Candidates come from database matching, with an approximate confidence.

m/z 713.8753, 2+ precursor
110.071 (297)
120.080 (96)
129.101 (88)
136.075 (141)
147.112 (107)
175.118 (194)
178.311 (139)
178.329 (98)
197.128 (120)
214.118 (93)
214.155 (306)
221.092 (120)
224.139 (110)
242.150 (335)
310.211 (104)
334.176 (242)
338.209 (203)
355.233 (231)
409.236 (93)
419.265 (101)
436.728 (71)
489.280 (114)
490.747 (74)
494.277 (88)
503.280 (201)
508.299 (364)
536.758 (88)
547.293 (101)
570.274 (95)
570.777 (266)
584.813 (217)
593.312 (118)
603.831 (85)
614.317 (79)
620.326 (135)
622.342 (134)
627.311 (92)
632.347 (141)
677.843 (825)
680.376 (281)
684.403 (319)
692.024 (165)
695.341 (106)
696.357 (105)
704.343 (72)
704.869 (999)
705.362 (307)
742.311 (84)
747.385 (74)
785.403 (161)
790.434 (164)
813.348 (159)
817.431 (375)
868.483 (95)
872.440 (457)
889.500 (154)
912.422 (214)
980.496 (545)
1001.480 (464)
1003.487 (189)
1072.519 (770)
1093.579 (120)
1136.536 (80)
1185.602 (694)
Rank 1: YGLIYHSTFIGR
Reliability: secure, 99%
Modified residues: none; Chemical formula: C68H99N17O17; Calculated monoisotopic mass: 1425.7405 Da; Explained intensity: 31%; Bonds covered: 7 of 11; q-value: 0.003; Observed mass: 1425.736 Da
Annotation:
110.071 imm. H
120.080 imm. F
136.075 imm. Y
175.118 y1
221.092 b2
334.176 b3
490.747 y8(2+)
547.293 y9(2+)
603.831 y10(2+)
632.347 y11(2+)
680.376 y6
704.869 p-H2O(2+)
705.362 p-NH3(2+)
747.385 b6
817.431 y7
980.496 y8
1093.579 y9

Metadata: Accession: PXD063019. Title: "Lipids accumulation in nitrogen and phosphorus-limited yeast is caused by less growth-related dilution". The study covers Yarrowia lipolytica and Rhodotorula toruloides. Sample conditions: strain: IFO0880; material: cells; method: label-free data-dependent acquisition, Orbitrap Fusion Lumos. The protein sample was treated with trypsin for digestion. Fragmentation mode: HCD.